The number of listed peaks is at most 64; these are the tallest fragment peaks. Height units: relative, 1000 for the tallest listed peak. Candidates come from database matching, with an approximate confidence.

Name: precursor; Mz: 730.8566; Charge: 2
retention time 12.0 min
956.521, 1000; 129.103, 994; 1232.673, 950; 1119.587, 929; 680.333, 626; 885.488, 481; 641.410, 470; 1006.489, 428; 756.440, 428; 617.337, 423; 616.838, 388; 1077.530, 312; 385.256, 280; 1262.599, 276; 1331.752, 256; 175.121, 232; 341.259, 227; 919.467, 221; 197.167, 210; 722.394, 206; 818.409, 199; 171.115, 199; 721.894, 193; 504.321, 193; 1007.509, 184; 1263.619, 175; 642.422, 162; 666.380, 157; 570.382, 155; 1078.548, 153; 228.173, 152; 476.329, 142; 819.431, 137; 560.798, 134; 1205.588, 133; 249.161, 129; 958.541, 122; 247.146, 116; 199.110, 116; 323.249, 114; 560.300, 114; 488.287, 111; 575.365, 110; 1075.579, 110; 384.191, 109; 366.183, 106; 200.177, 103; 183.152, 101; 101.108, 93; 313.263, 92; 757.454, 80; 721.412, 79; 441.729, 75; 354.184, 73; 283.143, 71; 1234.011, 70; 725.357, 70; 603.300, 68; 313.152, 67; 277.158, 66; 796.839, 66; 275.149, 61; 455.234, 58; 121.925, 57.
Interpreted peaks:
y1: 175.12
y4: 488.29
y7: 818.41
y8: 919.47
y9: 1006.49
y10: 1077.53
y12: 1205.59
y12 2+: 603.30
y13: 1262.60
y14 2+: 680.33
b2: 199.11
b4: 313.15
b5: 384.19
b6: 455.23
b5-H2O: 366.18
a2: 171.12
int(PGGA): 283.14
Top hit: TPGGAASTSQDALER, 99%
Mods: none | Formula: C58H97N19O25 | Theoretical neutral mass: 1459.6903 Da | Error: +5.7 ppm | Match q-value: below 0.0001 | Protein: DNA polymerase I (polA, A0A4P6HPB9) | Residues: 563-577 | Order not fixed by the main ion series: S9-D11, A12-E14

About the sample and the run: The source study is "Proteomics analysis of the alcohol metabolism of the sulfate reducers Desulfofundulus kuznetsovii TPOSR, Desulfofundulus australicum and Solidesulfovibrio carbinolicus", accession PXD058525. The sample: material: cells; genotype: wild type; treatment: electron donor: ethanol; dose: 20 mM; medium: sulfate basal medium with cobalt and vitamin B12; time: mid-exponential phase. Digest: trypsin. Instrument and fragmentation method: Orbitrap Exploris 480, HCD.